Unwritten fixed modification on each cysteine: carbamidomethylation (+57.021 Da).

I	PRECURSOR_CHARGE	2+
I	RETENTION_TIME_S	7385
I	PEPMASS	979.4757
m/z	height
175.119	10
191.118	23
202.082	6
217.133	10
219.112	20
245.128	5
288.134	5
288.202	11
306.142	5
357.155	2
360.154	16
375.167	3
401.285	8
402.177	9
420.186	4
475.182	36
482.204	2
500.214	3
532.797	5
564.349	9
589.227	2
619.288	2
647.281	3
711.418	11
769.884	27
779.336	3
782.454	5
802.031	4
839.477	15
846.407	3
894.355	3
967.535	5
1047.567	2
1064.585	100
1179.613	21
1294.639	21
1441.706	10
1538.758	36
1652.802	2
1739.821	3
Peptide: AFSNPFDDPQGAFYILR (0.99)
Elemental formula: C92H128N22O26
Calculated mass: 1956.9370 Da
Mass error: -0.1 ppm
Share of listed intensity explained: 96%
Backbone bonds with an ion: 15 of 16
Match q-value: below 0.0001
Species: Escherichia coli
Neutral mass: 1956.937 Da
Order not fixed by the main ion series: A1-F2
Fragment assignments: 175.119 (y1), 191.118 (a2), 202.082 (internal-SN), 217.133 (internal-PF-28), 219.112 (b2), 245.128 (internal-PF), 288.134 (b3-18), 288.202 (y2), 306.142 (b3), 360.154 (internal-PFD), 401.285 (y3), 402.177 (b4-18), 420.186 (b4), 475.182 (internal-PFDD), 500.214 (b5-17), 532.797 (y9^2+), 564.349 (y4), 647.281 (b6-17), 711.418 (y5), 769.884 (y13^2+), 779.336 (b7), 782.454 (y6), 839.477 (y7), 894.355 (b8), 967.535 (y8), 1047.567 (y9-17), 1064.585 (y9), 1179.613 (y10), 1294.639 (y11), 1441.706 (y12), 1538.758 (y13), 1652.802 (y14), 1739.821 (y15)

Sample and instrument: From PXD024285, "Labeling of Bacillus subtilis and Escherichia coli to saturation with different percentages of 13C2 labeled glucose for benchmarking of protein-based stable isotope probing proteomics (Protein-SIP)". Species listed for the study: Escherichia coli and Bacillus subtilis subsp. subtilis 6051-HGW. Recorded for this sample: strain: K12; material: cells; medium: M9 minimal medium with glucose; treatment: glucose-2-13C labeling; dose: 0% 13C2 glucose (natural abundance). Cleavage enzyme: trypsin. Instrument: Q Exactive Plus; fragmentation: HCD.